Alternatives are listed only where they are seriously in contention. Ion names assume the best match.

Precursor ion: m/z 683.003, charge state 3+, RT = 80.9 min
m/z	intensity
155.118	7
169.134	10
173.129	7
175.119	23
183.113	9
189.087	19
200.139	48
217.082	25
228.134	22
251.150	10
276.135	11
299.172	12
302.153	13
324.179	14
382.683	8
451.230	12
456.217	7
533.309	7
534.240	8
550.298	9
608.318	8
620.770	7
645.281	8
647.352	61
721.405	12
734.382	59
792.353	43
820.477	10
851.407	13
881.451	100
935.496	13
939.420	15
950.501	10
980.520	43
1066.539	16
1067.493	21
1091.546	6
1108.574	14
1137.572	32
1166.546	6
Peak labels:
mz,ion
175.119,y1
451.230,y3
550.298,y4
647.352,y5
324.179,y5++
734.382,y6
881.451,y7
980.520,y8
1108.574,y9
217.082,b2
645.281,b6
792.353,b7
939.420,b8
534.240,b9++
1166.546,b10
1091.546,y9-NH3
189.087,a2
200.139,internal-AK
228.134,internal-QV
276.135,internal-FQ
Candidate sequences:
1. SEAKDNFFQVFSPVFER	high, 99%
Modified residues: none
Elemental formula: C95H135N23O28
Monoisotopic mass: 2045.9847 Da
Taxon: Mus musculus
Neutral mass: 2045.987 Da

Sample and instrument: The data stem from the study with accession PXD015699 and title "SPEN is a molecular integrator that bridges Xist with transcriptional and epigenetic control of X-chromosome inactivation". Sample species: Mus musculus. The digesting enzyme was trypsin. The measurements used Q Exactive HF-X as the mass spectrometer and HCD for fragmentation.